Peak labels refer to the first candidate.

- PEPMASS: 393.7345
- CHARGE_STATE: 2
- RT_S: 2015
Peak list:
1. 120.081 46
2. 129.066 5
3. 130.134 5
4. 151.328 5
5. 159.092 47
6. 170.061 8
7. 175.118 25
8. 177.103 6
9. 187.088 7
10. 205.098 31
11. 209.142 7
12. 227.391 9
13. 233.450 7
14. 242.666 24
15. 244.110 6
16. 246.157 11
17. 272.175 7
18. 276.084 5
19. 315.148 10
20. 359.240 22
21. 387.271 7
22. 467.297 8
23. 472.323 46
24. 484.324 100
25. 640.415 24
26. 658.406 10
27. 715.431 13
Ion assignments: 175.118 (y(1) +R) | 246.157 (y(2) +A) | 359.240 (y(3) +L) | 472.323 (y(4) +L) | 658.406 (y(5) +W) | 715.431 (y(6) +G) | 129.066 (b(2) +AG) | 315.148 (b(3) +W) | 159.092 (imm W)
Putative IDs:
1. AGWLLAR - 0.99
Chemical formula: C37H59N11O8; Monoisotopic mass: 785.4548 Da; Matched intensity: 38%; Bond coverage: 6 of 6; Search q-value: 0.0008; Protein match: DNA helicase IV (helD, P15038); Residues: 230-236; Neutral mass: 785.454 Da; Residues the ladder does not order: none

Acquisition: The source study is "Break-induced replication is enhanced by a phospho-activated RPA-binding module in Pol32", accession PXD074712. The study's record names Escherichia coli and Saccharomyces cerevisiae. The proteins had been digested by trypsin. The mass spectrometer used was Orbitrap Exploris 480, with HCD as the fragmentation method.